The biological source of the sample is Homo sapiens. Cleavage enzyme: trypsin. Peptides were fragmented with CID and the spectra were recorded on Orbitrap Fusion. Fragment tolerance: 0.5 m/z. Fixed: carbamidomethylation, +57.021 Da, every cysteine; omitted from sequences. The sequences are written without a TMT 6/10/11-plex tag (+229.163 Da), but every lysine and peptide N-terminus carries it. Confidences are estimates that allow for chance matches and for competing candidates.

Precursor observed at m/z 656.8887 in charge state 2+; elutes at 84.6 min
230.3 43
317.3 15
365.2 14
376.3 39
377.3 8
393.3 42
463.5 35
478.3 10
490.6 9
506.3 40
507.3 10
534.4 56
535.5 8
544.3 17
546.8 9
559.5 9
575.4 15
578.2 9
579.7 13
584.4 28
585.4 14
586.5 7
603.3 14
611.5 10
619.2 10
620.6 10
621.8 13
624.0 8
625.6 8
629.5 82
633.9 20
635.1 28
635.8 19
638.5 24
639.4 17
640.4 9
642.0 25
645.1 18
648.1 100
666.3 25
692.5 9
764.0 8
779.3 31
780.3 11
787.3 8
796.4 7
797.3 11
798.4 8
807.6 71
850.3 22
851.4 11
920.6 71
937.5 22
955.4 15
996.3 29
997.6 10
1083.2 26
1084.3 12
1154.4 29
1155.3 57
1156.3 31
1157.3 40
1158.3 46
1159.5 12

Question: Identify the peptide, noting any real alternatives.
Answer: {"YLCIASK": "99%"}

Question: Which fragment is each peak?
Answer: 376.3 -> y1; 463.5 -> y2; 534.4 -> y3; 807.6 -> y5; 920.6 -> y6; 393.3 -> b1; 506.3 -> b2; 666.3 -> b3; 779.3 -> b4; 937.5 -> b6; 365.2 -> a1; 478.3 -> a2; 638.5 -> a3; 648.1 -> p-H2O^2; 377.3 -> y1 M+1; 507.3 -> b2 M+1; 535.5 -> y3 M+1; 780.3 -> b4 M+1